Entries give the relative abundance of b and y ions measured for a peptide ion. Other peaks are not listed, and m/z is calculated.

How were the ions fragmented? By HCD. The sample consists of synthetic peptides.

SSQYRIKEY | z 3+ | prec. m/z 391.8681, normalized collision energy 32
175.07 22 b2
182.08 100 y1
311.12 5 y2
354.71 5 y5++
436.24 26 y6++
439.22 17 y3
496.76 5 b8++
500.27 14 y7++
543.78 24 y8++
708.40 43 y5
871.47 73 y6

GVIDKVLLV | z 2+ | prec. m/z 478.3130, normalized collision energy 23
118.09 46 y1
157.10 38 b2
231.17 31 y2
270.18 10 b3
344.25 2 y3
363.23 6 b7++
385.21 4 b4
400.27 53 y7++
419.77 8 b8++
443.32 2 y4
513.30 3 b5
571.42 7 y5
612.37 14 b6
686.44 58 y6
725.46 80 b7
799.53 100 y7
838.54 71 b8

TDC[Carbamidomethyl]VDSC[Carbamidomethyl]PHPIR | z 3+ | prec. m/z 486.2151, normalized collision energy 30
175.12 17 y1
217.08 37 b2
261.66 7 y4++
288.20 4 y2
310.19 17 y5++
377.11 14 b3
385.26 76 y3
390.20 12 y6++
433.72 31 y7++
491.23 82 y8++
522.31 12 y4
540.77 44 y9++
619.37 100 y5
620.78 30 y10++
678.30 10 y11++
779.40 14 y6
866.43 24 y7
981.46 46 y8
1080.53 6 y9

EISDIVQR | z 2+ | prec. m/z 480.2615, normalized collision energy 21
175.12 17 y1
243.13 22 b2
258.17 2 y4++
303.18 38 y2
315.68 1 y5++
330.17 1 b3
359.20 32 y6++
402.25 78 y3
415.74 2 y7++
445.19 3 b4
515.33 29 y4
558.28 2 b5
630.36 24 y5
657.35 1 b6
717.39 100 y6
830.47 1 y7

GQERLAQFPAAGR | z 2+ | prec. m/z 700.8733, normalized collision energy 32
175.12 53 y1
186.09 29 b2
232.14 13 y2
303.18 9 y3
315.13 7 b3
374.21 7 y4
465.74 9 b8++
471.27 50 y5
514.27 16 b9++
543.81 64 y10++
549.79 11 b10++
584.32 9 b5
585.31 7 b11++
608.33 12 y11++
618.34 42 y6
655.35 17 b6
672.36 9 y12++
746.39 33 y7
783.41 28 b7
817.43 64 y8
930.48 100 b8
1098.57 17 b10
1169.61 15 b11
1226.63 24 b12

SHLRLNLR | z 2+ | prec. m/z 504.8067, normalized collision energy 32
175.12 100 y1
225.10 91 b2
288.20 5 y2
336.22 4 y5++
338.18 21 b3
361.21 14 b6++
392.76 12 y6++
402.25 6 y3
417.75 7 b7++
461.29 8 y7++
494.28 8 b4
515.33 19 y4
607.37 3 b5
721.41 18 b6
834.49 23 b7

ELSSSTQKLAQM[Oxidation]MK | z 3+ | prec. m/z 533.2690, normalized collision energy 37
147.11 68 y1
243.13 18 b2
278.15 41 y2
425.19 36 y3
433.24 11 y7++
497.26 9 y8++
547.79 31 y9++
553.25 28 y4
591.30 37 y10++
624.28 100 y5
634.82 31 y11++
660.83 6 b12++
678.34 54 y12++
737.37 93 y6
865.46 48 y7
993.52 12 y8
1094.57 4 y9

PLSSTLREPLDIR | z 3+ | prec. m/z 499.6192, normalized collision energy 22
211.14 24 b2
288.20 71 y2
298.18 4 b3
378.22 1 b7++
385.21 1 b4
403.23 1 y3
442.75 3 b8++
449.76 1 y7++
486.26 1 b5
506.30 2 y8++
556.82 3 y9++
599.34 2 b6
600.34 8 y10++
605.33 77 b11++
643.86 100 y11++
700.40 28 y12++
884.48 1 b8

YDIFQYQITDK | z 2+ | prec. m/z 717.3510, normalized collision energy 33
147.11 23 y1
262.14 17 y2
279.10 100 b2
363.19 47 y3
392.18 24 b3
476.27 32 y4
539.25 3 b4
604.33 17 y5
667.31 4 b5
767.39 56 y6
895.45 38 y7
1042.52 61 y8
1155.60 12 y9
1270.63 9 y10

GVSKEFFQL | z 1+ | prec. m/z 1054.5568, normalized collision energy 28
157.10 2 b2
244.13 2 b3
260.16 7 y2
372.22 20 b4
407.23 3 y3
501.27 74 b5
648.34 100 b6
683.34 5 y5
795.40 99 b7
811.43 25 y6
898.47 35 y7
923.46 68 b8